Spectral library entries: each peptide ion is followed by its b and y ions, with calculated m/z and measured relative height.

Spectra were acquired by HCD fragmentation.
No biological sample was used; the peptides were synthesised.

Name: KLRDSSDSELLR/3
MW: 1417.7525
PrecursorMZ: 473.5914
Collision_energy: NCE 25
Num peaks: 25
175.119 22 y1
201.147 4 y3++
257.161 12 b4++
288.203 24 y2
300.677 3 b5++
309.184 10 y5++
344.193 9 b6++
401.287 58 y3
401.706 58 b7++
445.222 17 b8++
509.744 24 b9++
513.314 9 b4
530.330 36 y4
566.286 12 b10++
589.294 21 y10++
617.362 67 y5
622.828 5 b11++
645.836 100 y11++
687.378 3 b6
732.389 19 y6
802.405 10 b7
819.421 4 y7
889.437 2 b8
906.453 12 y8
1018.480 5 b9

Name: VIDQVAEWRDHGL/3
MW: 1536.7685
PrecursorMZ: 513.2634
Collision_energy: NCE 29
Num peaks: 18
132.102 5 y1
189.123 2 y2
213.160 17 b2
326.182 3 y3
328.187 2 b3
392.198 3 y6++
441.209 2 y4
456.245 2 b4
456.720 1 y7++
492.238 9 y8++
541.773 12 y9++
605.802 11 y10++
663.315 100 y11++
719.857 27 y12++
783.390 12 y6
912.432 10 y7
983.469 24 y8
1082.538 9 y9

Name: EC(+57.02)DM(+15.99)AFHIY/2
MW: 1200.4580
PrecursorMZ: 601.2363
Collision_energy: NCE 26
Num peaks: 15
182.081 51 y1
290.081 25 b2
295.165 31 y2
405.107 4 b3
432.224 77 y3
454.157 19 b7++
456.700 16 y7++
510.699 11 b8++
536.715 32 y8++
579.293 67 y4
650.330 92 y5
797.365 36 y6
907.307 16 b7
912.392 100 y7
1072.423 5 y8

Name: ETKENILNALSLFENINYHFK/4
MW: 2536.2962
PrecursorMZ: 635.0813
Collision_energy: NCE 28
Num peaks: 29
147.113 9 y1
294.181 19 y2
358.185 7 b6++
414.727 2 b7++
431.240 21 y3
468.240 8 y7++
471.748 6 b8++
507.267 10 b9++
532.762 6 y8++
594.303 12 y4
602.278 24 b5
606.296 47 y9++
662.838 28 y10++
706.354 100 y11++
708.346 40 y5
715.362 75 b6
762.896 56 y12++
798.414 27 y13++
821.430 17 y6
828.446 8 b7
855.436 69 y14++
911.978 10 y15++
935.473 36 y7
942.489 4 b8
1013.526 10 b9
1064.516 47 y8
1211.584 43 y9
1324.668 11 y10
1411.700 25 y11

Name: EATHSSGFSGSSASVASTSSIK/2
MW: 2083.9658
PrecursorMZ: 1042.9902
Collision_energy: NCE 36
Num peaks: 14
147.113 90 y1
260.197 52 y2
347.229 39 y3
434.261 69 y4
439.194 44 b4
526.226 51 b5
535.309 33 y5
622.341 100 y6
670.279 48 b7
693.378 54 y7
817.348 30 b8
879.478 33 y9
1037.547 30 y11
1268.633 40 y14

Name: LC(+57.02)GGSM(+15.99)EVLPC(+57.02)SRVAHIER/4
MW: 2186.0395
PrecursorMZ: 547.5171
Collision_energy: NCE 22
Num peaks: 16
274.122 10 b2
408.880 12 y10+++
417.246 1 y3
446.575 5 y11+++
479.598 2 y12+++
564.291 2 y9++
612.817 100 y10++
619.642 2 y16+++
622.232 1 b6
638.649 31 y17+++
669.359 35 y11++
691.992 14 y18+++
718.893 8 y12++
751.275 9 b7
783.414 7 y13++
850.343 13 b8

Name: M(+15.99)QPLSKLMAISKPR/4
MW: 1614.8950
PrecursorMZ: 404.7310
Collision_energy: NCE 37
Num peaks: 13
136.589 2 y2++
175.119 60 y1
272.172 65 y2
276.101 9 b2
300.695 7 y5++
336.214 10 y6++
400.267 15 y3
401.734 5 y7++
487.299 100 y4
600.383 32 y5
671.420 39 y6
802.460 27 y7
915.544 13 y8

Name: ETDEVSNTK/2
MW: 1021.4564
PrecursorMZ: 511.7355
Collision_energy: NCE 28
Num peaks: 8
147.113 6 y1
231.098 9 b2
248.160 7 y2
362.203 10 y3
449.235 100 y4
548.304 58 y5
677.346 23 y6
792.373 41 y7

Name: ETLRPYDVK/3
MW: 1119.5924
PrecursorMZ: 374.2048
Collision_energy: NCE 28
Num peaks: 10
147.113 47 y1
246.181 100 y2
311.166 19 y5++
361.208 13 y3
389.216 47 y6++
445.758 36 y7++
496.282 14 y8++
524.271 14 y4
597.336 6 b5
621.324 55 y5

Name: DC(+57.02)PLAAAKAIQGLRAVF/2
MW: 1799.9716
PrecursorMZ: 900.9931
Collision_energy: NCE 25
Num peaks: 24
166.086 8 y1
276.065 14 b2
373.118 5 b3
486.202 11 b4
492.293 8 y4
557.239 14 b5
628.276 17 b6
658.396 6 y13++
662.398 14 y6
699.313 15 b7
733.401 19 b14++
763.464 77 y15++
768.919 11 b15++
790.457 13 y7
818.454 88 b16++
843.480 100 y16++
898.445 11 b9
903.541 15 y8
974.578 28 y9
1011.529 8 b10
1102.673 17 y10
1173.710 19 y11
1244.747 16 y12
1315.784 7 y13

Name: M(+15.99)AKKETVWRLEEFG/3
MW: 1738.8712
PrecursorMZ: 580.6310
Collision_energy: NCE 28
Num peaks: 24
219.080 2 b2
223.108 26 y2
302.660 1 b5++
347.175 1 b3
352.150 1 y3
353.184 2 b6++
402.718 3 b7++
475.270 1 b4
481.193 1 y4
495.758 1 b8++
573.808 4 b9++
604.312 1 b5
630.350 3 b10++
694.871 16 b11++
705.360 1 b6
750.378 7 y6
759.393 100 b12++
761.407 1 y12++
796.925 1 y13++
804.428 1 b7
832.927 11 b13++
936.457 11 y7
1035.526 1 y8
1136.573 1 y9

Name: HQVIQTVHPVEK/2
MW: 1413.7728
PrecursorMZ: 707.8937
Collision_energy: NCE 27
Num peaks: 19
147.113 2 y1
266.125 13 b2
276.155 2 y2
365.193 5 b3
472.277 15 y4
478.277 3 b4
570.320 3 b10++
606.336 2 b5
609.336 4 y5
634.841 7 b11++
639.364 4 y11++
708.404 100 y6
806.452 2 b7
809.452 4 y7
937.510 3 y8
943.511 7 b8
1050.594 6 y9
1149.663 13 y10
1277.721 3 y11

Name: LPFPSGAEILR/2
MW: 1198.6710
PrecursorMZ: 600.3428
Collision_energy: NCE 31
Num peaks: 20
175.119 3 y1
211.144 26 b2
288.203 1 y2
358.213 10 b3
373.214 1 y7++
401.287 2 y3
421.740 38 y8++
455.265 1 b4
495.274 14 y9++
530.330 2 y4
542.297 1 b5
543.801 9 y10++
601.367 2 y5
658.388 6 y6
745.420 15 y7
799.398 1 b8
842.473 100 y8
912.483 1 b9
989.541 27 y9
1086.594 5 y10